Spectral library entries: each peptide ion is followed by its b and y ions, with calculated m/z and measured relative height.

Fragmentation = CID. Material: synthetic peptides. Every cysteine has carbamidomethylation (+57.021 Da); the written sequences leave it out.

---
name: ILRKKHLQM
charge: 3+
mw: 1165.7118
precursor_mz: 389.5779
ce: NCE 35
mzs: [150.058, 192.142, 227.175, 256.189, 264.634, 278.117, 320.237, 388.766, 392.729, 445.308, 470.779, 509.338, 511.371, 527.321, 528.260, 639.466, 656.355, 776.525]
intensities: [21, 1, 3, 1, 1, 3, 31, 1, 1, 28, 7, 100, 4, 17, 17, 3, 1, 1]
label: ["y1", "b3(2+)", "b2", "b4(2+)", "y4(2+)", "y2", "b5(2+)", "b6(2+)", "y6(2+)", "b7(2+)", "y7(2+)", "b8(2+)", "b4", "y8(2+)", "y4", "b5", "y5", "b6"]

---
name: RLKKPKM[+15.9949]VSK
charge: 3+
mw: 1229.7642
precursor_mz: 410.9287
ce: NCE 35
mzs: [147.113, 167.110, 234.145, 240.628, 263.695, 270.192, 312.221, 333.213, 353.202, 376.269, 398.287, 417.249, 480.249, 481.297, 499.321, 526.382, 537.839, 542.837, 608.344, 623.435, 705.396, 833.491]
intensities: [14, 1, 7, 1, 39, 6, 12, 71, 64, 20, 37, 2, 8, 3, 22, 53, 1, 100, 2, 6, 15, 1]
label: ["y1", "y3(2+)", "y2", "y4(2+)", "b4(2+)", "b2", "b5(2+)", "y3", "y6(2+)", "b6(2+)", "b3", "y7(2+)", "y4", "y8(2+)", "b8(2+)", "b4", "y9(2+)", "b9(2+)", "y5", "b5", "y6", "y7"]

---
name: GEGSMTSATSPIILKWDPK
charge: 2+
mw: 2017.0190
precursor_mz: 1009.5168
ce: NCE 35
mzs: [331.125, 359.193, 462.165, 545.272, 555.340, 563.213, 649.379, 650.245, 673.367, 721.282, 728.414, 737.385, 778.938, 786.451, 822.330, 830.424, 844.458, 887.938, 887.974, 899.535, 909.362, 916.485, 936.464, 1006.415, 1012.619, 1109.672, 1119.499, 1196.704, 1232.583, 1297.751, 1345.667, 1368.789, 1455.821, 1473.762, 1556.868, 1659.841, 1687.909, 1774.868, 1774.941, 1831.962]
intensities: [1, 2, 1, 7, 1, 1, 1, 3, 7, 2, 1, 1, 3, 11, 2, 1, 3, 15, 15, 6, 3, 14, 1, 1, 1, 20, 2, 13, 3, 16, 3, 9, 9, 3, 4, 3, 1, 100, 100, 1]
label: ["b4", "y3", "b5", "y4", "y9(2+)", "b6", "y11(2+)", "b7", "y5", "b8", "y13(2+)", "b15(2+)", "y14(2+)", "y6", "b9", "b16(2+)", "y15(2+)", "b17(2+)", "y16(2+)", "y7", "b10", "y17(2+)", "b18(2+)", "b11", "y8", "y9", "b12", "y10", "b13", "y11", "b14", "y12", "y13", "b15", "y14", "b16", "y15", "b17", "y16", "y17"]

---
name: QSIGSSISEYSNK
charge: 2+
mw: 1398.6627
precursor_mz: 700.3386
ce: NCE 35
mzs: [216.098, 261.156, 329.182, 348.188, 364.167, 386.203, 464.225, 473.235, 507.741, 511.251, 536.251, 560.267, 592.793, 636.309, 640.294, 673.352, 727.326, 760.384, 840.410, 927.442, 1014.474, 1052.490, 1071.495, 1139.521, 1184.579, 1253.564, 1271.611]
intensities: [3, 9, 14, 28, 1, 6, 9, 10, 54, 42, 29, 9, 41, 78, 24, 99, 100, 6, 34, 51, 27, 4, 78, 8, 25, 9, 4]
label: ["b2", "y2", "b3", "y3", "y6(2+)", "b4", "y8(2+)", "b5", "y9(2+)", "y4", "y10(2+)", "b6", "y11(2+)", "y12(2+)", "y5", "b7", "y6", "b8", "y7", "y8", "y9", "b10", "y10", "b11", "y11", "b12", "y12"]

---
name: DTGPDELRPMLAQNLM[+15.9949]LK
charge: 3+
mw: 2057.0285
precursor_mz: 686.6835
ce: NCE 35
mzs: [204.120, 217.082, 260.197, 274.103, 371.156, 381.713, 407.232, 417.231, 442.709, 486.183, 491.235, 520.316, 539.293, 587.820, 613.298, 615.226, 634.359, 648.816, 665.870, 712.846, 722.412, 728.310, 762.418, 769.867, 786.934, 826.409, 833.455, 844.447, 884.411, 892.974, 899.927, 921.484, 946.539, 956.469, 972.008, 1077.579, 1112.504, 1174.632, 1225.588, 1296.625, 1330.733]
intensities: [1, 5, 3, 2, 3, 6, 7, 7, 4, 4, 3, 7, 7, 35, 14, 39, 18, 28, 34, 6, 36, 8, 15, 9, 14, 11, 17, 17, 17, 56, 7, 100, 10, 12, 8, 1, 4, 5, 8, 1, 1]
label: ["y3(2+)", "b2", "y2", "b3", "b4", "y6(2+)", "y3", "y7(2+)", "b8(2+)", "b5", "b9(2+)", "y4", "y9(2+)", "y10(2+)", "b11(2+)", "b6", "y5", "b12(2+)", "y11(2+)", "b13(2+)", "y12(2+)", "b7", "y6", "b14(2+)", "y13(2+)", "b15(2+)", "y7", "y14(2+)", "b8", "y15(2+)", "b16(2+)", "y16(2+)", "y8", "b17(2+)", "y17(2+)", "y9", "b10", "y10", "b11", "b12", "y11"]

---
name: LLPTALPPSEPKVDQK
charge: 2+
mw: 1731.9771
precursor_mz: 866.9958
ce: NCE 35
mzs: [275.171, 324.228, 390.198, 425.276, 489.267, 496.313, 514.275, 562.801, 609.397, 617.362, 619.343, 622.866, 672.400, 705.385, 706.450, 714.414, 729.914, 753.912, 793.943, 803.503, 810.454, 843.457, 890.535, 930.489, 1019.577, 1027.542, 1116.630, 1124.595, 1237.679, 1244.725, 1308.716, 1343.793, 1409.763, 1458.820, 1506.816, 1586.879]
intensities: [2, 1, 2, 2, 2, 14, 3, 8, 22, 3, 4, 4, 3, 4, 3, 10, 2, 52, 9, 20, 16, 11, 2, 5, 4, 4, 5, 100, 6, 1, 2, 3, 1, 8, 2, 4]
label: ["y2", "b3", "y3", "b4", "y4", "b5", "y9(2+)", "y10(2+)", "b6", "y5", "y11(2+)", "b12(2+)", "b13(2+)", "y13(2+)", "b7", "y6", "b14(2+)", "y14(2+)", "b15(2+)", "b8", "y15(2+)", "y7", "b9", "y8", "b10", "y9", "b11", "y10", "y11", "b12", "y12", "b13", "y13", "b14", "y14", "b15"]

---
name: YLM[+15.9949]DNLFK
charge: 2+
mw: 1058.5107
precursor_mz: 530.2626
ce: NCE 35
mzs: [147.113, 261.158, 277.155, 294.181, 392.189, 407.265, 424.190, 448.731, 521.308, 539.217, 636.335, 653.260, 766.344, 783.371, 896.455, 913.412]
intensities: [1, 1, 21, 8, 3, 2, 9, 13, 12, 2, 29, 1, 5, 100, 13, 4]
label: ["y1", "y4(2+)", "b2", "y2", "y6(2+)", "y3", "b3", "y7(2+)", "y4", "b4", "y5", "b5", "b6", "y6", "y7", "b7"]

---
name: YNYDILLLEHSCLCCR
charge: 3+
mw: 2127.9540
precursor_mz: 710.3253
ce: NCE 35
mzs: [248.094, 278.114, 304.636, 335.150, 428.167, 441.177, 495.180, 496.697, 556.204, 561.218, 608.264, 617.760, 637.824, 669.288, 674.302, 681.340, 730.844, 761.356, 768.295, 782.372, 787.386, 817.898, 844.899, 855.327, 895.456, 897.913, 926.431, 977.928, 983.453, 992.386, 1008.540, 1121.428, 1137.583, 1234.513, 1274.642, 1361.674, 1634.788]
intensities: [1, 10, 1, 1, 1, 3, 1, 4, 3, 6, 3, 14, 1, 6, 15, 2, 49, 1, 1, 3, 19, 1, 40, 2, 3, 1, 100, 1, 13, 2, 2, 1, 1, 1, 1, 1, 1]
label: ["y3(2+)", "b2", "y4(2+)", "y2", "y6(2+)", "b3", "y3", "y7(2+)", "b4", "y8(2+)", "y4", "y9(2+)", "b10(2+)", "b5", "y10(2+)", "b11(2+)", "y11(2+)", "b12(2+)", "y5", "b6", "y12(2+)", "b13(2+)", "y13(2+)", "y6", "b7", "b14(2+)", "y14(2+)", "b15(2+)", "y15(2+)", "y7", "b8", "y8", "b9", "y9", "b10", "b11", "b13"]

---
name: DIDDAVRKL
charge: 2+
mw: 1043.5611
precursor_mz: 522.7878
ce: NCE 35
mzs: [229.118, 258.187, 260.197, 293.705, 344.145, 351.219, 393.193, 408.732, 416.298, 457.241, 459.172, 465.274, 515.366, 530.209, 586.404, 629.278, 701.430, 785.379, 816.457, 913.474, 929.541]
intensities: [25, 1, 12, 10, 10, 17, 4, 61, 23, 49, 15, 100, 22, 5, 34, 4, 32, 51, 62, 17, 1]
label: ["b2", "y4(2+)", "y2", "y5(2+)", "b3", "y6(2+)", "b7(2+)", "y7(2+)", "y3", "b8(2+)", "b4", "y8(2+)", "y4", "b5", "y5", "b6", "y6", "b7", "y7", "b8", "y8"]

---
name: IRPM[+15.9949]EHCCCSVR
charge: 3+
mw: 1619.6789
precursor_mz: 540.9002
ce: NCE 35
mzs: [175.119, 181.113, 184.126, 270.192, 274.187, 322.165, 341.144, 361.219, 367.245, 390.695, 421.159, 470.710, 489.689, 514.281, 521.250, 550.725, 554.210, 627.728, 630.741, 643.323, 674.257, 676.254, 681.281, 723.791, 780.382, 841.311, 940.413, 978.370, 1107.413, 1254.448]
intensities: [15, 1, 1, 26, 5, 2, 3, 16, 11, 51, 89, 29, 50, 53, 60, 3, 2, 5, 17, 33, 11, 97, 87, 24, 48, 100, 1, 5, 2, 1]
label: ["y1", "y3(2+)", "b3(2+)", "b2", "y2", "b5(2+)", "y5(2+)", "y3", "b3", "b6(2+)", "y6(2+)", "b7(2+)", "y7(2+)", "b4", "y4", "b8(2+)", "y8(2+)", "y9(2+)", "b9(2+)", "b5", "b10(2+)", "y10(2+)", "y5", "b11(2+)", "b6", "y6", "b7", "y7", "y8", "y9"]

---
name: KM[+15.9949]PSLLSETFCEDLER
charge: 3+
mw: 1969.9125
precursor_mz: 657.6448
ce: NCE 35
mzs: [187.099, 209.126, 276.138, 287.157, 304.162, 331.161, 343.699, 373.190, 387.215, 411.177, 417.246, 460.222, 484.711, 502.260, 532.273, 535.235, 573.307, 575.794, 599.756, 643.272, 655.810, 661.315, 686.391, 699.814, 720.331, 756.356, 773.423, 777.844, 799.872, 821.346, 834.386, 848.398, 898.908, 902.465, 921.916, 968.414, 1003.513, 1069.462, 1150.581, 1198.505, 1285.536, 1310.612, 1598.737]
intensities: [1, 1, 6, 2, 13, 2, 4, 1, 6, 21, 19, 3, 30, 42, 29, 22, 12, 41, 15, 39, 1, 10, 24, 9, 38, 10, 15, 28, 7, 100, 39, 22, 28, 22, 17, 38, 17, 12, 7, 2, 1, 1, 1]
label: ["b3(2+)", "y3(2+)", "b2", "b5(2+)", "y2", "y5(2+)", "b6(2+)", "b3", "b7(2+)", "y6(2+)", "y3", "b4", "y7(2+)", "b9(2+)", "y4", "y8(2+)", "b5", "b10(2+)", "y9(2+)", "y10(2+)", "b11(2+)", "y5", "b6", "y11(2+)", "b12(2+)", "y12(2+)", "b7", "b13(2+)", "y13(2+)", "y6", "b14(2+)", "y14(2+)", "b15(2+)", "b8", "y15(2+)", "y7", "b9", "y8", "b10", "y9", "y10", "b11", "y13"]

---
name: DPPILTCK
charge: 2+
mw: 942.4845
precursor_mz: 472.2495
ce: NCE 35
mzs: [147.113, 213.087, 261.141, 307.143, 310.140, 366.210, 408.191, 414.736, 423.224, 521.275, 536.308, 634.359, 637.356, 731.412, 797.386, 828.465]
intensities: [1, 22, 1, 3, 6, 67, 15, 28, 10, 21, 10, 10, 2, 100, 1, 1]
label: ["y1", "b2", "y4(2+)", "y2", "b3", "y6(2+)", "y3", "y7(2+)", "b4", "y4", "b5", "y5", "b6", "y6", "b7", "y7"]